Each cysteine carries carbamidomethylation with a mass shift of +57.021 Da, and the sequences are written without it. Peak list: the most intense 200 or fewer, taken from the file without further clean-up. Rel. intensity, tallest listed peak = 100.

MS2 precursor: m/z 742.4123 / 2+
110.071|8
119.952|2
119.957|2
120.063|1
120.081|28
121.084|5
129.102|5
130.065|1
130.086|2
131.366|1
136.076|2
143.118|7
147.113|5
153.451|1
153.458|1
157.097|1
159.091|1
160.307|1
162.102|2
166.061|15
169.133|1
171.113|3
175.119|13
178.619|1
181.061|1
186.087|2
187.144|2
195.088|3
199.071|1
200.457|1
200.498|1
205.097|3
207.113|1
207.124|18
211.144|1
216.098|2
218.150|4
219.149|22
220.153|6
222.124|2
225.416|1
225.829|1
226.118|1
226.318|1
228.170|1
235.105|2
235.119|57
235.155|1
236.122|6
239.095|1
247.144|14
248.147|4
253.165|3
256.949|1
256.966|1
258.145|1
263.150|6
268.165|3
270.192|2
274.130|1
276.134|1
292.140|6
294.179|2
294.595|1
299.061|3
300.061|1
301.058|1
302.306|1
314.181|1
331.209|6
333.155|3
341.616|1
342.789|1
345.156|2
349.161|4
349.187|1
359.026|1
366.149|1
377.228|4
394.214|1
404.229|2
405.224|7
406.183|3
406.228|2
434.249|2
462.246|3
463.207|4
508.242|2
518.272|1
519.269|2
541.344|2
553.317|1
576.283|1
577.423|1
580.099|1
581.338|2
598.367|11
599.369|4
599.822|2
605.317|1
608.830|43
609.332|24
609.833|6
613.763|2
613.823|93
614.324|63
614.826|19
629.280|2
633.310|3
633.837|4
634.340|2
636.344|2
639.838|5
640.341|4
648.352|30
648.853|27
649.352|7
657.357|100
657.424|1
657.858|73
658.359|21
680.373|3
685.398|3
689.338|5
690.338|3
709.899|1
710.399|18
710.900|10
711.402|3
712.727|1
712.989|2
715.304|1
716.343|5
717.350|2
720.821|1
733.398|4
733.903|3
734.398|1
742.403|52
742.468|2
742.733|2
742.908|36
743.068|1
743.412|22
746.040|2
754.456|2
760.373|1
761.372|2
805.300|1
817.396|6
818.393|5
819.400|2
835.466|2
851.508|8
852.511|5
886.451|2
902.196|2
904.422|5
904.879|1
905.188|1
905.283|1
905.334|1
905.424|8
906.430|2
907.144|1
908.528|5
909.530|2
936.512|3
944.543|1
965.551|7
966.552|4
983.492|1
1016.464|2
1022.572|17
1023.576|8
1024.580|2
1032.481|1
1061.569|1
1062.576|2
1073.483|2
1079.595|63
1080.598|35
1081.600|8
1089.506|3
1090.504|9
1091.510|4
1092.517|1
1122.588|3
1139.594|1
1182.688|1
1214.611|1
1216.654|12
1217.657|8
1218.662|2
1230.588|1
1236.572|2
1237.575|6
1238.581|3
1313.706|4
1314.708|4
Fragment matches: 175.119 = y(1) +R, 331.209 = y(3) +GV, 541.344 = y(5) +PI, 598.367 = y(6) +G, 754.456 = y(8) +GV, 851.508 = y(9) +P, 908.528 = y(10) +G, 965.551 = y(11) +G, 1022.572 = y(12) +G, 1079.595 = y(13) +G, 1216.654 = y(14) +H, 608.830 = y(14)++, 1313.706 = y(15) +P, 657.357 = y(15)++, 171.113 = b(2) +GI, 268.165 = b(3) +P, 405.224 = b(4) +H, 462.246 = b(5) +G, 519.269 = b(6) +G, 576.283 = b(7) +G, 633.310 = b(8) +G, 886.451 = b(11) +PGV, 314.181 = y(3)-NH3, 581.338 = y(6)-NH3, 1062.576 = y(13)-NH3, 143.118 = a(2), 377.228 = a(4), 434.249 = a(5), 605.317 = a(8), 733.398 = precursor-H2O++, 129.102 = internal GV-CO, 157.097 = internal GV, 195.088 = internal HG, 207.124 = internal PH-CO, 211.144 = internal IP, 235.119 = internal PH, 292.140 = internal PHG, 349.161 = internal PHGG, 406.183 = internal PHGGG, 463.207 = internal PHGGGG, 110.071 = imm H, 236.122 = internal PH M+1, 406.228 = b(4) M+1, 599.369 = y(6) M+1, 609.332 = y(14)++ M+1, 609.833 = y(14)++ M+2, 657.858 = y(15)++ M+1, 658.359 = y(15)++ M+2, 733.903 = precursor-H2O++ M+1, 852.511 = y(9) M+1, 909.530 = y(10) M+1, 966.552 = y(11) M+1, 1023.576 = y(12) M+1, 1024.580 = y(12) M+2, 1080.598 = y(13) M+1, 1081.600 = y(13) M+2, 1217.657 = y(14) M+1, 1218.662 = y(14) M+2, 1314.708 = y(15) M+1
Call: GIPHGGGGPGVGPIGVR
Match confidence: 0.99
Not ruled out: none close
Formula: C65H106N22O18 | Theoretical neutral mass: 1482.8055 Da | Intensity explained: 48% | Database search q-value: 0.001 | From protein: Glycine cleavage system P protein (A0A0F7SPZ1) | Protein positions: 789-805 | Taxon: Phaffia rhodozyma | Neutral mass: 1482.810 Da | Order not shown by the fragments: G1-I2, G10-V11, P13-I14, G15-V16

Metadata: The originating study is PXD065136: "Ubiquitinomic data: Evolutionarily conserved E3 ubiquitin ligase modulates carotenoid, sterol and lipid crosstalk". The biological material was derived from Phaffia rhodozyma. The sample: strain: CBS 6938; genotype: wild type; material: cells; time: 12 h culture; extract: K-ε-GG ubiquitin remnant peptide enrichment. Protease used: trypsin. The measurements used Q Exactive HF-X as the mass spectrometer and HCD for fragmentation.